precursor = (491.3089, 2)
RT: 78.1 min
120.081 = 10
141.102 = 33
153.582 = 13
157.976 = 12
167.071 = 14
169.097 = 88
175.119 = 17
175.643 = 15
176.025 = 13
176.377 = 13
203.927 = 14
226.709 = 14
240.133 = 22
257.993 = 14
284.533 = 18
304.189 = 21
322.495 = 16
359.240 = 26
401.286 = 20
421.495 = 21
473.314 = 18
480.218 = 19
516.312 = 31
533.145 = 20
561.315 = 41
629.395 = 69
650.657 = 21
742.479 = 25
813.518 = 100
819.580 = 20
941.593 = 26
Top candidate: APAILDLIR
Certainty: confident, 99%
Other candidates: none found
Monoisotopic mass: 980.6019 Da
Error: +1.4 ppm
Matched intensity: 50%
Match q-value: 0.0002
Protein's organism: Candidatus Thiodictyon
Measured neutral mass: 980.603 Da
Marked peaks:
y1 175.119
y3 401.286
y4 516.312
y5 629.395
y6 742.479
y7 813.518
b2 169.097
b3 240.133
a2 141.102

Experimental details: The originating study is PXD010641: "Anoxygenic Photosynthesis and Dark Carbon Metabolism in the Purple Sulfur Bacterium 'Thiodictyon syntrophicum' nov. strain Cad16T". Source organism: Candidatus Thiodictyon syntrophicum str. Cad16. Sample conditions: strain: Cad16T; genome: GCA_002813775.1; material: cells from in situ dialysis bag culture; medium: autotrophic Pfennig's medium II; setting: Lake Cadagno chemocline, in situ. Digestion protease: trypsin. MS/MS on Q Exactive, fragmentation by HCD.